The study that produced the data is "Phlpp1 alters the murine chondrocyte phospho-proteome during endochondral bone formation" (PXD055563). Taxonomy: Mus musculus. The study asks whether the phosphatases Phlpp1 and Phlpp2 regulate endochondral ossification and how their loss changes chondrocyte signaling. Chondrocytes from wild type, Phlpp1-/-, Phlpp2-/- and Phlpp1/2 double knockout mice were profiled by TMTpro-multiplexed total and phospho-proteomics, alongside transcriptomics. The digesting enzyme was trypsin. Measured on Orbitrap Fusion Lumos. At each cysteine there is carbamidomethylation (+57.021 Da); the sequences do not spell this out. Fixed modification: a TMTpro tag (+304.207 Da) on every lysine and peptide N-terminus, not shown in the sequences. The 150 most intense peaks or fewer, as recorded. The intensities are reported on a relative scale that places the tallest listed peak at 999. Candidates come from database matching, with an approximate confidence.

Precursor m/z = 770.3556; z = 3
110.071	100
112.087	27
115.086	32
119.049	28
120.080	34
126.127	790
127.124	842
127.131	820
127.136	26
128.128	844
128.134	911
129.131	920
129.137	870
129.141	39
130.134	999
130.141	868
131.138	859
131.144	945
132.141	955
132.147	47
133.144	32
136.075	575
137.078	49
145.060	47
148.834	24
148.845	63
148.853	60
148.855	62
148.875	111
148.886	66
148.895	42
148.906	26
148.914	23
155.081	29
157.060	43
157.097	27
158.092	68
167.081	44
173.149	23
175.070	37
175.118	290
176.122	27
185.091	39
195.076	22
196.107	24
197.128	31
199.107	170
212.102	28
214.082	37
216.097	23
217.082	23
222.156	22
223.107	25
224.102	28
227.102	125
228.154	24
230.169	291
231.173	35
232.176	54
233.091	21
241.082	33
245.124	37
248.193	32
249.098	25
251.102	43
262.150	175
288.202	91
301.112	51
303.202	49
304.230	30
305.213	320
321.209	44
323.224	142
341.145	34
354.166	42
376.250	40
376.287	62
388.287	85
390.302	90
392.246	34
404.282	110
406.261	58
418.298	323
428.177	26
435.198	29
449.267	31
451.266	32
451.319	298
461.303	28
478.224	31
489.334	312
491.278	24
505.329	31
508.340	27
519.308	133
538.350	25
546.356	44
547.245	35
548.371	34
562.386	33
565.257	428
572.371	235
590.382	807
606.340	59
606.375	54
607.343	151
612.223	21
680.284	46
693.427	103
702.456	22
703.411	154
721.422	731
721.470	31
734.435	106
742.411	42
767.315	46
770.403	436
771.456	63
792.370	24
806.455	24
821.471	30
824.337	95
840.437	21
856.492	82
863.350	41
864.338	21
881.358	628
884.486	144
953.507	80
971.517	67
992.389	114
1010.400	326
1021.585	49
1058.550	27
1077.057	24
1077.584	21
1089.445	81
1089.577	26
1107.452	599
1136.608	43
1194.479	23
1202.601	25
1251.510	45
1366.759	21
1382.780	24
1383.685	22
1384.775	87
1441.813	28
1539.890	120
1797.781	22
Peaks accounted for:
* 112.09 = R-17 immonium
* 126.13 = reporter
* 127.12 = reporter
* 127.13 = reporter
* 127.14 = reporter
* 128.13 = reporter
* 128.13 = reporter
* 129.13 = reporter
* 129.14 = reporter
* 129.14 = reporter
* 130.13 = reporter
* 130.14 = reporter
* 131.14 = reporter
* 131.14 = reporter
* 132.14 = reporter
* 132.15 = reporter
* 133.14 = reporter
* 136.08 = Y immonium
* 137.08 = Y immonium+i
* 145.06 = internal SG
* 157.06 = internal SS-18
* 157.10 = internal SP-28
* 158.09 = y1-17
* 167.08 = internal SP-18
* 175.07 = internal SS
* 175.12 = y1
* 176.12 = y1+i
* 185.09 = internal SP
* 199.11 = internal PE-28
* 217.08 = internal SE
* 223.11 = internal YS-28
* 227.10 = internal PE
* 233.09 = internal YS-18
* 245.12 = y2-17
* 251.10 = internal YS
* 262.15 = y2
* 305.21 = cleaved tag
* 341.15 = internal PEGG
* 390.30 = a1
* 418.30 = b1
* 428.18 = internal PEGGS
* 478.22 = y4
* 489.33 = b2
* 547.25 = y5-18
* 562.39 = a3
* 565.26 = y5
* 572.37 = b3-18
* 590.38 = b3
* 680.28 = y6
* 693.43 = a4
* 703.41 = b4-18
* 721.42 = b4
* 767.32 = y7
* 824.34 = y8
* 856.49 = a5
* 863.35 = y9-18
* 864.34 = y9-17
* 881.36 = y9
* 884.49 = b5
* 953.51 = b6-18
* 971.52 = b6
* 992.39 = y10-18
* 1010.40 = y10
* 1058.55 = b7
* 1089.45 = y11-18
* 1107.45 = y11
* 1194.48 = y12
* 1202.60 = b9
* 1251.51 = y13
Assignment: LATMYSSGSPEGGSDSSESR
Probability: 99%
Modifications: only the fixed ones
Formula: C87[13C]7H150N24[15N]2O39S
Intensity explained: 80%
Cleavages seen: 18 of 19
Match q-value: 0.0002
Source protein: E3 ubiquitin-protein ligase HECTD1 (Hectd1, Q69ZR2)
Residues: 703-722
Protein's organism: Mus musculus
Order taken from the database: S17-E18